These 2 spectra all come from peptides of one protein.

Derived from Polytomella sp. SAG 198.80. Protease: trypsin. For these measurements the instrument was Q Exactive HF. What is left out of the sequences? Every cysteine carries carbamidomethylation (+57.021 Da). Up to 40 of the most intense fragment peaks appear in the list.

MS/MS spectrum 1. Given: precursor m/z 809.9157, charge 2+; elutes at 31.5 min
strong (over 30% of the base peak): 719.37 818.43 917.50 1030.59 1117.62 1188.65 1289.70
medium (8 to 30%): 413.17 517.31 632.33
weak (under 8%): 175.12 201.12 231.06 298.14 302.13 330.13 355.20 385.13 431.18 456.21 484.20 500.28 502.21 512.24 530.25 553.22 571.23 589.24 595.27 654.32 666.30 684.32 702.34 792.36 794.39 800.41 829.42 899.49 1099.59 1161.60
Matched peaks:
* 175.12 = y1 +R
* 517.31 = y4 +QTL
* 632.33 = y5 +D
* 719.37 = y6 +S
* 818.43 = y7 +V
* 917.50 = y8 +V
* 1030.59 = y9 +L
* 1117.62 = y10 +S
* 1188.65 = y11 +A
* 1289.70 = y12 +T
* 231.06 = b2 +DD
* 330.13 = b3 +V
* 431.18 = b4 +T
* 502.21 = b5 +A
* 589.24 = b6 +S
* 500.28 = y4-NH3
* 899.49 = y8-H2O
* 413.17 = b4-H2O
* 484.20 = b5-H2O
* 571.23 = b6-H2O
* 684.32 = b7-H2O
* 302.13 = a3
* 201.12 = internal-VT
Top hit: DDVTASLVVSDQTLR, probability 99%

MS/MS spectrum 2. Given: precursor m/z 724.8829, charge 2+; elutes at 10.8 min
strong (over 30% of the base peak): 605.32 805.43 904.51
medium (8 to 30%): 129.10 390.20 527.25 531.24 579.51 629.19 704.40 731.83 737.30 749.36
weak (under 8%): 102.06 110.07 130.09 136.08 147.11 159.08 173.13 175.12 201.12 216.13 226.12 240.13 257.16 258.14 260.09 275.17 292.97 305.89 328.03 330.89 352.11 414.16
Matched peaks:
* 147.11 = y1 +K
* 275.17 = y2 +Q
* 390.20 = y3 +D
* 605.32 = y5 +SK
* 704.40 = y6 +V
* 805.43 = y7 +T
* 904.51 = y8 +V
* 201.12 = b2 +IS
* 258.14 = b3 +G
* 129.10 = y1-H2O
* 130.09 = y1-NH3
* 257.16 = y2-H2O
* 240.13 = b3-H2O
* 527.25 = b6-H2O
* 173.13 = a2
* 216.13 = internal-SK
* 260.09 = internal-SGD
Top hit: ISGDATVTVSKDQK, probability 99%

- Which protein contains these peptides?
  Uncharacterized protein (PPAR00522_LOCUS17673, A0A7S0VB51, Polytomella parva).

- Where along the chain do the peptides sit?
  DDVTASLVVSDQTLR (39-53), ISGDATVTVSKDQK (116-129).

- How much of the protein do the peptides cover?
  A total of 29 of 226 residues (13%).